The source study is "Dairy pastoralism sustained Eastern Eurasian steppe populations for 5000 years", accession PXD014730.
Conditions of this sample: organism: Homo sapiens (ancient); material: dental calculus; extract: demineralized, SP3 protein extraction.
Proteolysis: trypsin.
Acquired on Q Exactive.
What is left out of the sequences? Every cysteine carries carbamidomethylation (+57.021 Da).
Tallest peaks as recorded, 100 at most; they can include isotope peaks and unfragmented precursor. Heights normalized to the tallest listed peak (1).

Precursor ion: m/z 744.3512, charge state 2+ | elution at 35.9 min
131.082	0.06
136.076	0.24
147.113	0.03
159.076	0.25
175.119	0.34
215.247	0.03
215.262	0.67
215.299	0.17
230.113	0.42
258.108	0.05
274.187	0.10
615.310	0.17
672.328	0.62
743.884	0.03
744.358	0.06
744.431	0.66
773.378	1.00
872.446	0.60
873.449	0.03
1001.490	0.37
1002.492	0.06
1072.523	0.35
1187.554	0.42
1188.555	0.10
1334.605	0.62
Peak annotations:
y1 +R 175.119
y2 +V 274.187
y5 +PDE 615.310
y6 +G 672.328
y7 +T 773.378
y8 +V 872.446
y9 +E 1001.490
y10 +A 1072.523
y11 +D 1187.554
b2 +SA 159.076
b3 +A 230.113
a2 131.082
internal-AAD 258.108
y8 13C 873.449
y9 13C 1002.492
y11 13C 1188.555
Peptide call: SAAADAEVTGPDEVR (0.99)
Calculated monoisotopic mass: 1486.6900 Da | Error: -1.4 ppm | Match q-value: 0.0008 | Neutral mass: 1486.688 Da | Stretches of unproven order: S1-A2, P11-E13